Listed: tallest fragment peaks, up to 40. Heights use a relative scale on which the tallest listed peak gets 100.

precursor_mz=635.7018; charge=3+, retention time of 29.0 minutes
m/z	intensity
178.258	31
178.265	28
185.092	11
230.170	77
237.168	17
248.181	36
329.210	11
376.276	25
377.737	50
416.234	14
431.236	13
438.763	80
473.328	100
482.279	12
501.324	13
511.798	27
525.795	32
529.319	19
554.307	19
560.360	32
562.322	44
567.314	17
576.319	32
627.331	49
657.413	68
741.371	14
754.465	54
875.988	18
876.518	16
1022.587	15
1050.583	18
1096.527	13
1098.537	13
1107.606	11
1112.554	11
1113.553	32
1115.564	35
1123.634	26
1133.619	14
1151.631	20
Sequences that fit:
#1 (tmt)-SK(tmt)SDSSTPPSPK(tmt) (confident)
Chemical formula: C74[13C]12H144N17[15N]3O27
Monoisotopic mass: 1904.0823 Da
Error: +0.6 ppm
Intensity explained: 62%
Precursor neutral mass: 1904.084 Da
Residues whose order the peaks leave open: S1-D4
Assignments: 376.276 -> y(1) +K(tmt) | 473.328 -> y(2) +P | 237.168 -> y(2)^2 | 560.360 -> y(3) +S | 657.413 -> y(4) +P | 329.210 -> y(4)^2 | 754.465 -> y(5) +P | 377.737 -> y(5)^2 | 876.518 -> b(4) | 438.763 -> b(4)^2 | 482.279 -> b(5)^2 +S | 1050.583 -> b(6) +S | 525.795 -> b(6)^2 | 1151.631 -> b(7) +T | 576.319 -> b(7)^2 | 1133.619 -> b(7)-H2O | 567.314 -> b(7)-H2O^2 | 1022.587 -> a(6) | 1123.634 -> a(7) | 185.092 -> int(PS) | 230.170 -> whole tag

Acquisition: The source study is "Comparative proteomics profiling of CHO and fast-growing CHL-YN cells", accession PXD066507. The analysed material came from Cricetulus griseus. Conditions of this sample: tmt channels: CHO-K1-IgG cells, CHL-YN-IgG cells, lung tissue (triplicates); fraction: 12. The sample was digested using trypsin. Precursors were fragmented using HCD; instrument: Orbitrap Fusion Lumos.